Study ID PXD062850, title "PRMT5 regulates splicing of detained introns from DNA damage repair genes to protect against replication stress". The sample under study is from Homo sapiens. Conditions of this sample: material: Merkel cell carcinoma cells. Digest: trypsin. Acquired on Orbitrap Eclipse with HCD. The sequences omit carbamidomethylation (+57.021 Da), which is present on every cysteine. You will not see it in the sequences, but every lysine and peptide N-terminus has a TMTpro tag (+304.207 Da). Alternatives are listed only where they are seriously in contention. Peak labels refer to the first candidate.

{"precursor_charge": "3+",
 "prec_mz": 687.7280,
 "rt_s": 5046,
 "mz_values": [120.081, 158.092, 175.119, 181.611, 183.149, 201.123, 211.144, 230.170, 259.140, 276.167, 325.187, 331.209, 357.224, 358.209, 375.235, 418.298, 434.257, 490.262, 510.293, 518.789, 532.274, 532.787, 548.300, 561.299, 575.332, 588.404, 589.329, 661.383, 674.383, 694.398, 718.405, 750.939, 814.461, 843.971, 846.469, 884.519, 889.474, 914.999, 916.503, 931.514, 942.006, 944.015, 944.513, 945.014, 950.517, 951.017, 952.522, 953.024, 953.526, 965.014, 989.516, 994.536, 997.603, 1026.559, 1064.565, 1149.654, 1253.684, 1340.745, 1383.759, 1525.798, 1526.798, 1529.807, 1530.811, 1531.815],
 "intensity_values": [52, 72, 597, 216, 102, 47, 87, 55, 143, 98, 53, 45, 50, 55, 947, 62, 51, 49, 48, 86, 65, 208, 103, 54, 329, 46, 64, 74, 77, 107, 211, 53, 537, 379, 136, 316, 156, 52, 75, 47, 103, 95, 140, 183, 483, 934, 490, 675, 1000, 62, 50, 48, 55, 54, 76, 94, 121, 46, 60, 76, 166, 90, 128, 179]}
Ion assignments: -
Ranking: unassigned
Precursor neutral mass: 2060.162 Da